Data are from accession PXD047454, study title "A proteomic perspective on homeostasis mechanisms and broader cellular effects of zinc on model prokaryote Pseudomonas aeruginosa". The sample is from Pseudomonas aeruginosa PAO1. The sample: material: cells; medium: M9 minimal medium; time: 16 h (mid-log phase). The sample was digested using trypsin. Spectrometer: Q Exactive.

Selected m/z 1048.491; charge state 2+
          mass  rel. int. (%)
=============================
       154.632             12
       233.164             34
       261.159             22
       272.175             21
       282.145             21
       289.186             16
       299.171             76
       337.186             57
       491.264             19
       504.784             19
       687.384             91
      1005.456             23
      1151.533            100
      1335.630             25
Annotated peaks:
ion	m/z
y3	289.186
y5	491.264
y7	687.384
y11	1151.533
b3	299.171
b3-NH3	282.145
Sequence: QGLMEDATVFSDDPVAMAAK - 90%
Modifications: none | Formula: C89H142N22O32S2 | Calculated mass: 2094.9602 Da | Explained intensity: 60% | Cleavages seen: 5 of 19 | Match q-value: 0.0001 | From protein: 1-(5-phosphoribosyl)-5-[(5-phosphoribosylamino)methylideneamino] imidazole-4-carboxamide isomerase (hisA, Q9HU43) | Position in protein: 19-38